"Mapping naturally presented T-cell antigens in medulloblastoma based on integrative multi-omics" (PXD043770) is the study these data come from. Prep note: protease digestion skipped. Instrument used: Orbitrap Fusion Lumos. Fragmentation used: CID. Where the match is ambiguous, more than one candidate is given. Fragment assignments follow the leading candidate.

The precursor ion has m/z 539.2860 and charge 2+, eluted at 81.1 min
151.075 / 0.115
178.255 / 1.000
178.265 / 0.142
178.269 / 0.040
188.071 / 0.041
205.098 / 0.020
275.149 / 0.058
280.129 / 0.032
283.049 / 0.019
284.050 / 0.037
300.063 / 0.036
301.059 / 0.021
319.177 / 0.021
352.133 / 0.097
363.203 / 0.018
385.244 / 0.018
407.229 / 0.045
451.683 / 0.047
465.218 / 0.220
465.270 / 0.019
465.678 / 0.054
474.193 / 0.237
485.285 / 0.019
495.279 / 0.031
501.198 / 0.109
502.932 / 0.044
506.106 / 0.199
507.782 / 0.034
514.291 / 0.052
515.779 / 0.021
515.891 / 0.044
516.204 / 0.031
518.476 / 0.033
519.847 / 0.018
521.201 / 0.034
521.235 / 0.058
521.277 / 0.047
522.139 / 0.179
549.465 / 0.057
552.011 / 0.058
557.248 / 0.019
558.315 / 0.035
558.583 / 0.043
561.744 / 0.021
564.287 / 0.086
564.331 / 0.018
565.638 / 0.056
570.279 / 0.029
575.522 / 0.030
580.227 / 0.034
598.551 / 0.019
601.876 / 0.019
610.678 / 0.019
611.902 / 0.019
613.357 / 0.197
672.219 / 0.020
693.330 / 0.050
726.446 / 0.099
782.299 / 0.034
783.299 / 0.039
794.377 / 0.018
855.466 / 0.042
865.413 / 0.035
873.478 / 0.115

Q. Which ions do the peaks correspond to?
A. 205.098 y1 +W; 352.133 y2 +M[+15.9949]; 465.218 y3 +L; 564.287 y4 +V; 693.330 y5 +E; 794.377 y6 +T; 865.413 y7 +A; 385.244 b4; 514.291 b5 +E; 613.357 b6 +V; 726.446 b7 +L; 873.478 b8 +M[+15.9949]; 855.466 b8-18

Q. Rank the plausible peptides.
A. LVATEVLM[+15.9949]W (confident)

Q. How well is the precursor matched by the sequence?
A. A theoretical m/z of 539.2861 puts the error at -0.2 ppm.

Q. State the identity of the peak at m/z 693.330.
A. m/z 693.330 is identified as y5, representing the last 5 residues (EVLMW), charge 1+.